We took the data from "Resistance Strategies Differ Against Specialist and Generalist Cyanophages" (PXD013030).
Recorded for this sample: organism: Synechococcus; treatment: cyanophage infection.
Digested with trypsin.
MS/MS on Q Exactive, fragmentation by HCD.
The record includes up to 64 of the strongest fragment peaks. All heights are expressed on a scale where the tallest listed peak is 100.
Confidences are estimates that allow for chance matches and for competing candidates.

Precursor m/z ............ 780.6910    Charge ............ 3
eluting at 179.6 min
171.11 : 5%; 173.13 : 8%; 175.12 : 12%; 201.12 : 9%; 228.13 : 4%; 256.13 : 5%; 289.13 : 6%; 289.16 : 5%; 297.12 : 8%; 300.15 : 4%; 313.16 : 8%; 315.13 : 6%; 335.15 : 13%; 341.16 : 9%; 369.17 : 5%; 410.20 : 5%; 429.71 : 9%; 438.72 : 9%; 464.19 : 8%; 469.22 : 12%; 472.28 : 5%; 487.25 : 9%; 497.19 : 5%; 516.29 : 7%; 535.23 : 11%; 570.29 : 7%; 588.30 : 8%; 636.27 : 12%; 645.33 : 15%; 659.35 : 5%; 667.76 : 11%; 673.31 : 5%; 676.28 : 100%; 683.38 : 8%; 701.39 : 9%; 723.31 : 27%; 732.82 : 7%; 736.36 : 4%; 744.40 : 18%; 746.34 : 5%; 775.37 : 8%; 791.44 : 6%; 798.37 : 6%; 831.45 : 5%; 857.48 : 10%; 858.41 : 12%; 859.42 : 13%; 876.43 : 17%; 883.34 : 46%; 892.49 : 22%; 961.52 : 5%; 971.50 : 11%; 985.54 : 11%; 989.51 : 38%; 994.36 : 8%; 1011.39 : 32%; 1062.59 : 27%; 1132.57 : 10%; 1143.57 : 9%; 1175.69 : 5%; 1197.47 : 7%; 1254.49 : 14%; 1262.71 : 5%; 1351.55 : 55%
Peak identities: 175.12 y1, 289.13 b2, 335.15 y2, 341.16 int PGW, 429.71 b7-H2O^2, 438.72 b7^2, 464.19 y3, 469.22 int PGWQ, 487.25 int PIFE, 497.19 y8-H2O^2, 535.23 y4, 588.30 int PIFET, 636.27 y5, 667.76 y11-NH3^2, 676.28 y11^2, 701.39 int PIFETL, 723.31 y6, 732.82 y12^2, 775.37 b6, 858.41 b7-H2O, 876.43 b7, 883.34 y7, 961.52 a8, 971.50 b8-H2O, 989.51 b8, 994.36 y8-NH3, 1011.39 y8, 1143.57 b10, 1197.47 y9, 1254.49 y10, 1351.55 y11
Possible peptides:
1. C[Carbamidomethyl]KPIFETLPGWQC[Carbamidomethyl]STAEC[Carbamidomethyl]R, almost certain
Molecular formula: C100H154N28O31S3
Calculated mass: 2339.0497 Da
Bond coverage: 14 of 18
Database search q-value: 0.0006
Order not fixed by the main ion series: C1-K2, P3-E6